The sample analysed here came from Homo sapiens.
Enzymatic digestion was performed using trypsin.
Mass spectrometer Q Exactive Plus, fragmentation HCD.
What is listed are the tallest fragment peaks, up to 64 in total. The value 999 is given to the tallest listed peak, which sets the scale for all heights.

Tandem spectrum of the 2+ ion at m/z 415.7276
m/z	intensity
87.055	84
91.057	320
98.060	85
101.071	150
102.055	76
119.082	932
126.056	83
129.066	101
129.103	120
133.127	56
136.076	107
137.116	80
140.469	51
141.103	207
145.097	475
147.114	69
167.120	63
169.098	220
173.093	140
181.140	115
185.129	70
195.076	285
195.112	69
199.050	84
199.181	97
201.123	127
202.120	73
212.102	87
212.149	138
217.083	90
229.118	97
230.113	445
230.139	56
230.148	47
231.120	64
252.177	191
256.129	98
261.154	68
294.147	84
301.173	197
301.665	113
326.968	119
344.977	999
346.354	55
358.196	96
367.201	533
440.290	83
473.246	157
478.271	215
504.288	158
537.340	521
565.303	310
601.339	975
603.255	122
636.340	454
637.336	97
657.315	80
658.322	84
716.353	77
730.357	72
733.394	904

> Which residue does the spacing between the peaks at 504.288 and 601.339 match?
The distance between the peaks is 97.051, which fits the residue mass of proline (P), 97.053.

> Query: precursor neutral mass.
Computed: 829.441 Da. Method: (m/z − 1.00728) × 2.

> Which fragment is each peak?
imm. Q 101.071; y1-H2O 129.103; y1 147.114; a2 202.120; b2-H2O 212.102; b2 230.113; y2-CH4SO 230.148; b2 iso1 231.120; y2 294.147; y5++ 301.173; y4-CH4SO 440.290; y4 504.288; y5-CH4SO 537.340; y5 601.339

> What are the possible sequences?
TQPPLM(+15.99)K
Posterior probability: 0.95

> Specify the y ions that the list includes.
y1, y2, y4 and y5.

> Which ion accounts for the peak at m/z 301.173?
m/z: 301.173 | Ion: y5++ | Description: the last 5 residues (PPLMK), charge 2+

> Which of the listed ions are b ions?
b2.

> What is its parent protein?
Actin-related protein 10 (ACTR10, Q9NZ32), residues 404 to 410.